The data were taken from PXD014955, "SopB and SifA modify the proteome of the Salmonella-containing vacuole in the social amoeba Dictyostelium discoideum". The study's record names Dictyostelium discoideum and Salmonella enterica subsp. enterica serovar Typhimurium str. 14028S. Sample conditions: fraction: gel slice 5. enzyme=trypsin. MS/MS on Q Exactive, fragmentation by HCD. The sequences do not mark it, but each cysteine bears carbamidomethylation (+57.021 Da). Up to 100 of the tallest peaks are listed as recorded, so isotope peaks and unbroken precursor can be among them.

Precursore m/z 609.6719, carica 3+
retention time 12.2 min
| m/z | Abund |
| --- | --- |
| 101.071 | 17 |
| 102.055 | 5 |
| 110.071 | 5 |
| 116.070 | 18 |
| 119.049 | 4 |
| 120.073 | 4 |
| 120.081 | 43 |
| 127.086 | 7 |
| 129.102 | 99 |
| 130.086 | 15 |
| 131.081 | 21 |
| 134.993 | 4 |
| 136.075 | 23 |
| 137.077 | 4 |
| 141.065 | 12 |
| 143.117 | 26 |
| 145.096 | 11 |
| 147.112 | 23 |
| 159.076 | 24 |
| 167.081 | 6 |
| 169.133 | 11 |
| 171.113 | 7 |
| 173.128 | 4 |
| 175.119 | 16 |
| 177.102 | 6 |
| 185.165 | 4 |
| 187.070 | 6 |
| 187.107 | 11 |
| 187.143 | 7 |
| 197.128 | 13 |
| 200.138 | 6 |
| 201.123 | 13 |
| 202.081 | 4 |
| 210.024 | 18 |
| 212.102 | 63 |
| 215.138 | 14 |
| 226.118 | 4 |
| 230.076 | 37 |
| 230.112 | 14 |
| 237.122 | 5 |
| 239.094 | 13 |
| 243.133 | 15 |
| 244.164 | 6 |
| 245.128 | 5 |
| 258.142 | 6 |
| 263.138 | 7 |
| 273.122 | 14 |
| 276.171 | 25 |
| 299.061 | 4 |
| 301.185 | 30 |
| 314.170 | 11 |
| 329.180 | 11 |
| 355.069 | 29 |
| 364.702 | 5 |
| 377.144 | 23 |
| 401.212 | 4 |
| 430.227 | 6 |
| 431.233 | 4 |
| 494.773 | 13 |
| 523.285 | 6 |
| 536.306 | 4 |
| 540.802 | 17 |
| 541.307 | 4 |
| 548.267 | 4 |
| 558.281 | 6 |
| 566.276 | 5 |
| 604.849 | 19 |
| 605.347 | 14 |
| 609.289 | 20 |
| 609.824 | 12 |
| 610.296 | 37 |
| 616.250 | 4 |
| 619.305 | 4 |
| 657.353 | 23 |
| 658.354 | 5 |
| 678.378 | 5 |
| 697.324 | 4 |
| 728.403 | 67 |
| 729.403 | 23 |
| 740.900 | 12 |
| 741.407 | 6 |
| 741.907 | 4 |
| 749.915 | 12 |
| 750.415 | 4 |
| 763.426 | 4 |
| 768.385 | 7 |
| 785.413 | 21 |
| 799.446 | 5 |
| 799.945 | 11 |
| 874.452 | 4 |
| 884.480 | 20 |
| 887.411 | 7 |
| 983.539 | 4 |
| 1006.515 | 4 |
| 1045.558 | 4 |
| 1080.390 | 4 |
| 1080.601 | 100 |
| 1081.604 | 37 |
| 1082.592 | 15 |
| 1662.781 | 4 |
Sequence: ASAVE[Methyl]FKPVVQVQEGPK
Assignment confidence: 0.90
Not ruled out: n/a
Modified residues: methylation on E5
Chemical formula: C83H135N21O25
Monoisotopic mass: 1825.9938 Da
Error: +0.0 ppm
Intensity explained: 59%
Bonds covered: 15 of 16
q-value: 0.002
Source protein: Coronin-A (corA, P27133)
Order not shown by the fragments: A1-S2
Annotation: immonium Q 101.07; immonium E 102.06; immonium F 120.08; y1-18 129.10; y1-17 130.09; a2 131.08; b2-18 141.07; AV-28 internal 143.12; y1 147.11; b2 159.08; PV-28 internal 169.13; AV internal 171.11; EG internal 187.07; PV internal 197.13; b3-18 212.10; VE[Methyl]-28 internal 215.14; b3 230.11; VE[Methyl] internal 243.13; y2 244.16; SAV internal 258.14; FK internal 276.17; y3 301.19; AVE[Methyl] internal 314.17; b4 329.18; y4 430.23; y10^2 540.80; y10^2+i 541.31; y5 558.28; y11^2 604.85; y11^2+i 605.35; b6 619.31; y6 657.35; y6+i 658.35; y12^2 678.38; y13-18^2 740.90; y13-18^2+i 741.41; y13-18^2+2i 741.91; y13^2 749.92; y13^2+i 750.42; y7-17 768.39; y7 785.41; y14^2 799.45; y8 884.48; y9 983.54; y10 1080.60; y10+i 1081.60